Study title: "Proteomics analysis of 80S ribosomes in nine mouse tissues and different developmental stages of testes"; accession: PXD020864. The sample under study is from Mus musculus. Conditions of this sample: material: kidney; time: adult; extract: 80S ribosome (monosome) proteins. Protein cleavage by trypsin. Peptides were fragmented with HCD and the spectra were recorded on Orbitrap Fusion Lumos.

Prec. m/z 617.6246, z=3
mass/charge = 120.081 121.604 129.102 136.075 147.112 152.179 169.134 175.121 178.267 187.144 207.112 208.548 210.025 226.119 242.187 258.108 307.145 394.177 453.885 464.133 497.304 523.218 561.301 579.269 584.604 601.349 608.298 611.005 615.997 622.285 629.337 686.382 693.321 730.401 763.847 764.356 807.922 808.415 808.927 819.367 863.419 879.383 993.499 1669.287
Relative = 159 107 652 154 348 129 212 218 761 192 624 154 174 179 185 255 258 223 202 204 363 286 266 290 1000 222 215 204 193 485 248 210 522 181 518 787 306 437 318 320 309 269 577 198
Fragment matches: 129.10: y1-H2O | 147.11: y1 | 169.13: a2 | 258.11: int DAA | 307.15: y2 | 394.18: y3 | 523.22: y4 | 584.60: y16^3 | 622.29: y5 | 693.32: y6 | 763.85: y14^2 | 764.36: y7 | 819.37: y15-NH3^2 | 879.38: y8
Proposed peptide: VPQSTKAEMDAAVESC[+57.0215]K (99%)
Error: -1.6 ppm | Backbone bonds with an ion: 10 of 16 | Organism: Mus musculus | Order not fixed by the main ion series: P2-Q3, S4-M9